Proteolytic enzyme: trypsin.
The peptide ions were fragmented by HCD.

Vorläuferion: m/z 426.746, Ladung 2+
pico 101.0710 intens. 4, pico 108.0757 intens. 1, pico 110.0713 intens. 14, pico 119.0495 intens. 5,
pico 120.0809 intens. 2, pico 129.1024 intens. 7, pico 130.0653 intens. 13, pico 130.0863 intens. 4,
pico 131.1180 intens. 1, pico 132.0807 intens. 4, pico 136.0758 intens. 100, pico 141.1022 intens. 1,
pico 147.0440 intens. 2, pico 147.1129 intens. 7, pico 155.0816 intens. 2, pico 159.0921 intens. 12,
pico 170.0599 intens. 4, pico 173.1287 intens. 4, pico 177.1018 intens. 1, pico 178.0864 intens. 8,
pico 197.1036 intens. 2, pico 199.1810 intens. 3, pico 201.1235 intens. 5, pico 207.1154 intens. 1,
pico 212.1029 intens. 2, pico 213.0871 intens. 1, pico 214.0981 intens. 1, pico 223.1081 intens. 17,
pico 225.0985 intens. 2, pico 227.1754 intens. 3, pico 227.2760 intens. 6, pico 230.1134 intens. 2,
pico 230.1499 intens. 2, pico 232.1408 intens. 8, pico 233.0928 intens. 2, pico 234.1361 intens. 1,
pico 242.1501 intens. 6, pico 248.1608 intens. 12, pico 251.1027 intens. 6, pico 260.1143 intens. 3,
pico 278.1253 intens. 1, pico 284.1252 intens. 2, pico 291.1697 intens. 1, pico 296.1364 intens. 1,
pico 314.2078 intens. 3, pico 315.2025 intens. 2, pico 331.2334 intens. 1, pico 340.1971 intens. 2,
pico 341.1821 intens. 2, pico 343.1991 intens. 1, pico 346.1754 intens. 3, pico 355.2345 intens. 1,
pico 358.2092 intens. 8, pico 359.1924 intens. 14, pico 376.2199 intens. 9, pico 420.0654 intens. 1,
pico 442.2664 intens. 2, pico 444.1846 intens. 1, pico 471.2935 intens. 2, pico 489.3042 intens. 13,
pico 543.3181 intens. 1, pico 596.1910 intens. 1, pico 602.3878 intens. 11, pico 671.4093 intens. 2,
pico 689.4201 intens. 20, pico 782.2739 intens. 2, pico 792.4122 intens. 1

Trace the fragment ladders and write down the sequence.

The precursor ion (m/z 426.746, charge 2+) has a neutral mass of 851.477 Da.

y series from the C-terminal end, starting value H2O + H+ (19.018):
y1 147.1129: +128.0951 = K
y2 248.1608: +101.0479 = T
y3 376.2199: +128.0591 = Q
y4 489.3042: +113.0843 = L/I
y5 602.3878: +113.0836 = L/I
y6 689.4201: +87.0323 = S
How far from the last y ion to MH+? 163.06 = Y

Spectrum assigned to YSIIQTK (calc. 851.475 Da). The ladders do not distinguish L from I.

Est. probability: 99%
Identified fragments:
y1 147.1129
y2 248.1608
y3 376.2199
y4 489.3042
y5 602.3878
y6 689.4201
b2 251.1027
y1-H2O 129.1024
y1-NH3 130.0863
y2-H2O 230.1499
y3-H2O 358.2092
y3-NH3 359.1924
y4-H2O 471.2935
y6-H2O 671.4093
b2-H2O 233.0928
b3-H2O 346.1754
a2 223.1081
internal-SI-CO 173.1287
internal-II-CO 199.1810
internal-SI 201.1235
internal-QT-H2O 212.1029
internal-II 227.1754
internal-QT 230.1134
internal-IQ 242.1501
internal-SII 314.2078
internal-IQT 343.1991
internal-IIQ 355.2345
internal-SIIQ 442.2664
immonium Q 101.0710
immonium Y 136.0758